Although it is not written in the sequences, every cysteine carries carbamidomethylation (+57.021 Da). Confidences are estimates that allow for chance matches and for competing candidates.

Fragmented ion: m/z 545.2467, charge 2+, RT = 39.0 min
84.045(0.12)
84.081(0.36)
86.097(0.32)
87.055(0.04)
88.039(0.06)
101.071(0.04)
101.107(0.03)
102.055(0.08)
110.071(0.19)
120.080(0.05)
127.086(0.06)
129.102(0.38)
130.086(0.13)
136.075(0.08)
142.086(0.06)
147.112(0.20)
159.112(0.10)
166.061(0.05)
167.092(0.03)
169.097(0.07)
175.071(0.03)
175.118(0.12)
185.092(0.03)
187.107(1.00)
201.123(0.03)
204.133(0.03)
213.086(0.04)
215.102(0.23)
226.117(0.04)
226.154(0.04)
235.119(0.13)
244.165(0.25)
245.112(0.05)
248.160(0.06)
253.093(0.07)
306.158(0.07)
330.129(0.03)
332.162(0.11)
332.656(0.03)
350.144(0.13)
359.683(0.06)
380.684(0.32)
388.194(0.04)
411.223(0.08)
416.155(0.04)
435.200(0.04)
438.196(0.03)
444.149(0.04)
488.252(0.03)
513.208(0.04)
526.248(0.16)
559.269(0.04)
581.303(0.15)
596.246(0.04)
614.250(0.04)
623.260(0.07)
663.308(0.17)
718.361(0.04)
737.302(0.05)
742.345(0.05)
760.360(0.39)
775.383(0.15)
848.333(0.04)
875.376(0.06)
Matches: {"DVDPHDYTK": "secure, 99%"}
Formula: C47H68N12O18; Explained intensity: 62%; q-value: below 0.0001; Species: Mytilus edulis; Precursor neutral mass: 1088.479 Da; Stretches of unproven order: D1-V2
Fragment assignments: y1 (147.11), y2 (248.16), y3 (411.22), y4 (526.25), y5 (663.31), y6 (760.36), y6++ (380.68), y7++ (438.20), b2 (215.10), b3 (330.13), y1-H2O (129.10), y1-NH3 (130.09), y6-H2O (742.35), a1 (88.04), a2 (187.11), int DP-CO (185.09), int DP (213.09), int PH (235.12), int HD (253.09), int DPH (350.14), int HDY (416.16), int PHDY (513.21), immonium K-NH3 (84.08), immonium K (101.11), immonium H (110.07), immonium Y (136.08)

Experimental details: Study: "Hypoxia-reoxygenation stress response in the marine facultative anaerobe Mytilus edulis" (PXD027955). The sample comes from Mytilus edulis. The sample: material: digestive gland mitochondria; extract: phosphoprotein enrichment; treatment: hypoxia-reoxygenation (10 min anoxia, 15 min reoxygenation). Digestion enzyme: trypsin. Analysis was carried out on Q Exactive.